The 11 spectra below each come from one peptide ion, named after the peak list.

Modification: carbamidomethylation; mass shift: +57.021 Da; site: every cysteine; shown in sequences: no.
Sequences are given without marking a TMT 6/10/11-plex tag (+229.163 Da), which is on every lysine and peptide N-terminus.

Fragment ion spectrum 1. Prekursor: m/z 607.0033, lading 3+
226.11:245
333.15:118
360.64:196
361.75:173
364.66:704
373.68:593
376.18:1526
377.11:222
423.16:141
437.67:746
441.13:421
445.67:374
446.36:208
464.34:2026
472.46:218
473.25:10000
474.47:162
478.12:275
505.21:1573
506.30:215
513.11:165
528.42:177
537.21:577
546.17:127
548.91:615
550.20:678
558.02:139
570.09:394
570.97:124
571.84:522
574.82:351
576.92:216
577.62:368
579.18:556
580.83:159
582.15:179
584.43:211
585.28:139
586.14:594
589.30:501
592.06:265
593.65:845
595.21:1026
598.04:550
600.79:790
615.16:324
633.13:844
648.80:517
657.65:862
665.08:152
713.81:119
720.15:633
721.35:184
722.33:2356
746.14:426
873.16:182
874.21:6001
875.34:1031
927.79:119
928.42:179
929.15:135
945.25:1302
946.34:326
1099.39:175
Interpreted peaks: 376.18 -> y1, 377.11 -> y1 isotope, 437.67 -> b6++, 441.13 -> b2-H2O, 464.34 -> y6-H2O++, 473.25 -> y6++, 505.21 -> y2, 506.30 -> y2 isotope, 537.21 -> y7++, 550.20 -> b8++, 593.65 -> y8++ or b9++, 633.13 -> y3 or b4, 648.80 -> b10-H2O++, 657.65 -> b10++, 720.15 -> y4, 722.33 -> b11++ or y11-H2O++, 746.14 -> b5, 874.21 -> b6, 875.34 -> b6 isotope, 945.25 -> y6, 946.34 -> y6 isotope, 1099.39 -> b8
Interpretation: QTSSLQPQSQEK (prob. 99%)
Modified residues: only the fixed ones | Error: -0.4 ppm

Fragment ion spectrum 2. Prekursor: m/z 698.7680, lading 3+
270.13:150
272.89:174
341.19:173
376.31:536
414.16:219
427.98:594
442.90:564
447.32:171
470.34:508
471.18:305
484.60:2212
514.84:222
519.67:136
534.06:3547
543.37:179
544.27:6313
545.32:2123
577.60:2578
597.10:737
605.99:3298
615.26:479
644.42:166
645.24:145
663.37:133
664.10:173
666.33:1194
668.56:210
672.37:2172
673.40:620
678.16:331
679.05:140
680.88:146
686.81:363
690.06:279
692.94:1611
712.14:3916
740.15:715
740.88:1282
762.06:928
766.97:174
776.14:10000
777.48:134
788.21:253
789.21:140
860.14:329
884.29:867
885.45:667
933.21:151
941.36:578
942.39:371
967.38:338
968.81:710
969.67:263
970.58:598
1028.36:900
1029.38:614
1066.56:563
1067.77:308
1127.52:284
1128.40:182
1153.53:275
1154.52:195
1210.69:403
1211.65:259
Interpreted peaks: 376.31 -> y1, 442.90 -> y7++, 484.60 -> b5++, 514.84 -> y9++, 534.06 -> b6++, 544.27 -> y3, 545.32 -> y3 isotope, 577.60 -> b7++, 605.99 -> b8++, 615.26 -> y4, 672.37 -> y5, 673.40 -> y5 isotope, 692.94 -> p-H2O+++, 712.14 -> b10++, 740.88 -> b11++, 776.14 -> b12++, 860.14 -> b14++, 884.29 -> y7, 941.36 -> y8, 942.39 -> y8 isotope, 967.38 -> b5, 1028.36 -> y9, 1029.38 -> y9 isotope, 1066.56 -> b6, 1127.52 -> y10, 1128.40 -> y10 isotope, 1153.53 -> b7, 1154.52 -> b7 isotope, 1210.69 -> b8, 1211.65 -> b8 isotope
Interpretation: KGPLIVSGPDGAPAK (prob. 99%)
Modified residues: only the fixed ones | Error: +0.2 ppm

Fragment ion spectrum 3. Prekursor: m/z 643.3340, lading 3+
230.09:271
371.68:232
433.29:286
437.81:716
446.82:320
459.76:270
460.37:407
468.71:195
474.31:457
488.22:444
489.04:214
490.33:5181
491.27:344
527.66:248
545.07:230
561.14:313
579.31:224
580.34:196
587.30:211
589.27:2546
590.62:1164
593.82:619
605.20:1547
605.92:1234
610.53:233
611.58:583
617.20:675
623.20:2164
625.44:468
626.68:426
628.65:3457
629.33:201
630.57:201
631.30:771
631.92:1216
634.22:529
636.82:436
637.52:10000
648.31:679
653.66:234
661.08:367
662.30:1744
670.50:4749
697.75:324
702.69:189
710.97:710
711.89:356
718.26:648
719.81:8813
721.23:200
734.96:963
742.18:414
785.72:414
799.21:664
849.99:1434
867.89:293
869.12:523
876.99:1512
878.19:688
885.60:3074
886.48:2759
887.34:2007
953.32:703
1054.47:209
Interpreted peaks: 433.29 -> y2, 460.37 -> b2, 488.22 -> b6++, 490.33 -> y3, 491.27 -> y3 isotope, 561.14 -> a3, 587.30 -> y4-H2O, 589.27 -> b3, 593.82 -> b8++, 605.20 -> y4, 605.92 -> y9++, 637.52 -> p-H2O+++, 662.30 -> b9++, 670.50 -> y10++, 718.26 -> b4, 719.81 -> b10++, 734.96 -> y11++, 953.32 -> y7
Interpretation: TEEERTPNHDGGK (prob. 99%)
Modified residues: only the fixed ones | Error: +0.0 ppm

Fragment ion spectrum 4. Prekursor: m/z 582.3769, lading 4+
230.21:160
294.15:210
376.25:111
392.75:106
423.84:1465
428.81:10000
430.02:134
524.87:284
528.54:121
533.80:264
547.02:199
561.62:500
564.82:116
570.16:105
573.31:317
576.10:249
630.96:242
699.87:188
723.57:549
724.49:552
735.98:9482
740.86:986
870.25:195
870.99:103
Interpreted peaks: 294.15 -> b1++, 423.84 -> y3++, 428.81 -> b4++, 533.80 -> b6++, 723.57 -> b3-H2O, 724.49 -> b3-NH3, 735.98 -> y9++, 740.86 -> b10++
Interpretation: KPGDPLVISDIKK (prob. 99%)
Modified residues: only the fixed ones | Error: -0.9 ppm

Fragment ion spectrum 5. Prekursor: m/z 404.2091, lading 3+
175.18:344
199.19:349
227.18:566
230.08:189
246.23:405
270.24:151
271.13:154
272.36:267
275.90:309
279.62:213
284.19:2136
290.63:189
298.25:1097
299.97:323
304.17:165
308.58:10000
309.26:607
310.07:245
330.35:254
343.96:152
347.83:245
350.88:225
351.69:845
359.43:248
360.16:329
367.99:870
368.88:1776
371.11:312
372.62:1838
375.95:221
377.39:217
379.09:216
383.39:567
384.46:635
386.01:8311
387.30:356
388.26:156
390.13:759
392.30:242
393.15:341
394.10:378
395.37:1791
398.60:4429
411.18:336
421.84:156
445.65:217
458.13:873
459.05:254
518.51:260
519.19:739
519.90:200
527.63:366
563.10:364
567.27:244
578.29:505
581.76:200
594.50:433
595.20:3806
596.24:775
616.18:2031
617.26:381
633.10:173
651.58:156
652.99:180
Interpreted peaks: 298.25 -> b3++, 308.58 -> y5++, 367.99 -> y6-H2O++, 390.13 -> y3, 458.13 -> b2, 459.05 -> b2 isotope, 519.19 -> y4, 567.27 -> a3, 595.20 -> b3, 596.24 -> b3 isotope, 616.18 -> y5, 617.26 -> y5 isotope
Interpretation: NNHPESQR (prob. 95%)
Modified residues: only the fixed ones | Error: +0.1 ppm

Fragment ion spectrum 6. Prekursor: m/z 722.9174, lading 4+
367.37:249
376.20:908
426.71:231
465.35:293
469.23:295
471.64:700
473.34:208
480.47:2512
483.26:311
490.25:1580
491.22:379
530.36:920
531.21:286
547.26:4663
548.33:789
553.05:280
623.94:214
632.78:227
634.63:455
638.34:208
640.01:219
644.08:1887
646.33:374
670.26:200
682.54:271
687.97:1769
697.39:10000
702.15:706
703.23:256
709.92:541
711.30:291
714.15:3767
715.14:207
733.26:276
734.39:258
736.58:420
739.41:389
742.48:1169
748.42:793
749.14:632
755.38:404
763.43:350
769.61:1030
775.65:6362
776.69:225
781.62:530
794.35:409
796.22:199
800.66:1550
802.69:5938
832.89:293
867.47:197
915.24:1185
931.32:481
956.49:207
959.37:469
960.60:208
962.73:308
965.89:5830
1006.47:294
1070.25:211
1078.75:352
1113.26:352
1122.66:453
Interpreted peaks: 376.20 -> y1, 480.47 -> y7++, 490.25 -> y2, 491.22 -> y2 isotope, 547.26 -> y3, 548.33 -> y3 isotope, 646.33 -> y4, 697.39 -> b8++, 748.42 -> y12++, 755.38 -> b4, 802.69 -> b10++, 915.24 -> b12++, 965.89 -> b13++, 1078.75 -> b15++
Interpretation: FYTNPIAKPIPQTPESVGNK (prob. 99%)
Modified residues: only the fixed ones | Error: -0.4 ppm

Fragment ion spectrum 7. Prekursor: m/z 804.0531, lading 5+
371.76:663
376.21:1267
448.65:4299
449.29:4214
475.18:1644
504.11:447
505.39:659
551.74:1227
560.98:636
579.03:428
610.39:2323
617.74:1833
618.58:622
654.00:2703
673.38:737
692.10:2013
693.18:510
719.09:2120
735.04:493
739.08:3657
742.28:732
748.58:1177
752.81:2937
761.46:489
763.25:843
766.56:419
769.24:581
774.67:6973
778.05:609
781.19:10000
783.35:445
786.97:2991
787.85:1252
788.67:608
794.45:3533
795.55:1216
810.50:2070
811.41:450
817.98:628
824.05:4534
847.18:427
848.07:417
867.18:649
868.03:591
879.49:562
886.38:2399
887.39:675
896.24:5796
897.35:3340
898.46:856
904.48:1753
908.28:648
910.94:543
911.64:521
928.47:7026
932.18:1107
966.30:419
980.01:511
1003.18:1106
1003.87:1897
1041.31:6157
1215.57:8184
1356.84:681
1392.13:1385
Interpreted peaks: 371.76 -> y5++, 376.21 -> y1, 448.65 -> y7++, 475.18 -> y2, 505.39 -> y8++, 610.39 -> b11++, 617.74 -> y11++, 719.09 -> y21+++, 739.08 -> b14++, 774.67 -> b15++, 794.45 -> y15++, 824.05 -> y24+++, 896.24 -> y7, 897.35 -> y7 isotope, 904.48 -> y27+++, 932.18 -> b18++, 966.30 -> y29+++, 1215.57 -> b24++, 1392.13 -> b28++
Interpretation: GPPPSGIATLVSGIAGEEPQRGGAPGQAPGALPGPGLVK (prob. 90%)
Modified residues: only the fixed ones | Error: +0.8 ppm

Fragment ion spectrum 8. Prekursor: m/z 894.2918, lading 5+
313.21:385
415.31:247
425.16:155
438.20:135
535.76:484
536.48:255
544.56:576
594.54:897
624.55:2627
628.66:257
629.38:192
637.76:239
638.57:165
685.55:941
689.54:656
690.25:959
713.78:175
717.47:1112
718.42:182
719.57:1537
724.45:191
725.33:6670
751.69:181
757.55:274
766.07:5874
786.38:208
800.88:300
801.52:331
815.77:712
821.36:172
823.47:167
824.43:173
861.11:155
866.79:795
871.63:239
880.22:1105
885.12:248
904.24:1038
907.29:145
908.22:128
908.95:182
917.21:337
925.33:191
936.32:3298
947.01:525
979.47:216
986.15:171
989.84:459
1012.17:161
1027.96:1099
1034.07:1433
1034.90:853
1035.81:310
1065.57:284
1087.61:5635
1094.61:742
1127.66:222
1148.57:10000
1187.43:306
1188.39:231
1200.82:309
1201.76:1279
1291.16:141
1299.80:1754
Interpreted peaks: 594.54 -> b9++, 717.47 -> y8++, 766.07 -> y16+++, 880.22 -> b14++, 885.12 -> y17+++, 904.24 -> y18+++, 936.32 -> y12++, 947.01 -> y19+++, 989.84 -> y20+++, 1027.96 -> y21+++, 1034.07 -> y14++, 1148.57 -> y16++
Interpretation: AASAFFTYVSLNQEGKPMPVPQLVPETEDEKK (prob. 90%)
Modified residues: only the fixed ones | Error: +0.2 ppm

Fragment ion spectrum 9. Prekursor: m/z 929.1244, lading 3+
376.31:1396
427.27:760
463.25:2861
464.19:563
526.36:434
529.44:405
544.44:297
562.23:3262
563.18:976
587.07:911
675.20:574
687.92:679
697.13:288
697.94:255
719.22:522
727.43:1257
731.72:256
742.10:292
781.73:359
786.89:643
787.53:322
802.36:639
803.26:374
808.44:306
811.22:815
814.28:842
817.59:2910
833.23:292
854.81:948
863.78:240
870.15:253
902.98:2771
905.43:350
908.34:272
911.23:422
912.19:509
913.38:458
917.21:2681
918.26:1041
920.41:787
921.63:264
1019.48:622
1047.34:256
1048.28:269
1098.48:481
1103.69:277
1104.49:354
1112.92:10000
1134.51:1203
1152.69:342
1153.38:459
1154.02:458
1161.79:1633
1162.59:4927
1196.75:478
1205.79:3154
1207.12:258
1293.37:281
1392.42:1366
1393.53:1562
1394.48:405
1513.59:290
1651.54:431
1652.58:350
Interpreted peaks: 376.31 -> y1, 463.25 -> y2, 464.19 -> y2 isotope, 562.23 -> y3, 563.18 -> y3 isotope, 675.20 -> y4, 742.10 -> b3, 817.59 -> b12-H2O++, 1112.92 -> b17++, 1134.51 -> y8, 1161.79 -> b18++, 1205.79 -> b19++ or y9, 1293.37 -> b8, 1392.42 -> b9, 1393.53 -> y11, 1394.48 -> y11 isotope, 1651.54 -> b12, 1652.58 -> b12 isotope
Interpretation: WYYFDDSSVSTASEDQIVSK (prob. 99%)
Modified residues: only the fixed ones | Error: -0.8 ppm

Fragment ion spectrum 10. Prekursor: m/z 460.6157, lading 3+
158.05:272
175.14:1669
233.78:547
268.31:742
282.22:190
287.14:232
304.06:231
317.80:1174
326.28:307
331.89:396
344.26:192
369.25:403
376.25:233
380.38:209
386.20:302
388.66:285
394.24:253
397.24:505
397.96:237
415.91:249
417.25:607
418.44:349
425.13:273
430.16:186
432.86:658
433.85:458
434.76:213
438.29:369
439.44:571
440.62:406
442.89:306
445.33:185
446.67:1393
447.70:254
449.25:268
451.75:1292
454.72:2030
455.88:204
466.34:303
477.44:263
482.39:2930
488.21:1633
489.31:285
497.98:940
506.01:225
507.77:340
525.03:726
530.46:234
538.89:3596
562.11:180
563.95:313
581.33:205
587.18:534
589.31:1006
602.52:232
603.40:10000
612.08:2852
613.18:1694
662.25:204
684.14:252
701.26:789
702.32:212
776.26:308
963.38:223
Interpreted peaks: 158.05 -> y1-NH3, 175.14 -> y1, 304.06 -> y2, 386.20 -> b1, 397.24 -> b5++, 417.25 -> y3, 446.67 -> b6++, 449.25 -> y8++, 454.72 -> p-H2O+++, 482.39 -> b7++, 488.21 -> y4, 489.31 -> y4 isotope, 497.98 -> y9++, 538.89 -> b8++, 587.18 -> y5, 603.40 -> b9++, 701.26 -> y6, 702.32 -> y6 isotope
Interpretation: RPPVNVAIER (prob. 99%)
Modified residues: only the fixed ones | Error: +0.4 ppm

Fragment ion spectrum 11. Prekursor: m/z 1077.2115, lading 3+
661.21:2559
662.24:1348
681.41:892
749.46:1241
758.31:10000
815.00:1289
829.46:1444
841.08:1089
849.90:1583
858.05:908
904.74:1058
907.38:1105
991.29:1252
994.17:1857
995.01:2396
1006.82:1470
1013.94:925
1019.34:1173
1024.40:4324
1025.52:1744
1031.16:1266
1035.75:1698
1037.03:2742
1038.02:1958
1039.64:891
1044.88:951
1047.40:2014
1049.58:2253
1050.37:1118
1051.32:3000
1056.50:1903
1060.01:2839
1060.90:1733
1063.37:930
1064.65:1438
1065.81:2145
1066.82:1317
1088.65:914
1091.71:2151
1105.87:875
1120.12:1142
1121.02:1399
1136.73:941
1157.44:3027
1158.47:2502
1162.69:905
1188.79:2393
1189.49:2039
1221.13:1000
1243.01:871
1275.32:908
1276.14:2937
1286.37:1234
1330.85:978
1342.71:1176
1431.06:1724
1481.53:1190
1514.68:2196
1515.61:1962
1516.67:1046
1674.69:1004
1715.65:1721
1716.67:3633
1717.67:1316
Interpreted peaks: 661.21 -> y6, 662.24 -> y6 isotope, 758.31 -> y16++, 858.05 -> y18++, 907.38 -> b6, 991.29 -> y10, 1037.03 -> y21++, 1063.37 -> b18++, 1120.12 -> b19++, 1157.44 -> b8, 1158.47 -> b8 isotope, 1276.14 -> b23-H2O++, 1514.68 -> y16, 1715.65 -> b13
Interpretation: EQESGFSYPNFSIPAANGLSSGVGGGGGK (prob. 90%)
Modified residues: only the fixed ones | Error: +1.0 ppm

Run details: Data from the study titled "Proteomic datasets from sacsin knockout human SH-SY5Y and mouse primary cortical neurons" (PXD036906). The biological material was derived from Mus musculus. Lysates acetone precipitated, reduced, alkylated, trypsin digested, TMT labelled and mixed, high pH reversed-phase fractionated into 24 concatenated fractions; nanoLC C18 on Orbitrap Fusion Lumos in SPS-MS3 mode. The proteins underwent trypsin digestion. Peptide fragmentation: CID. MS2 resolution: low (0.5 m/z tolerance).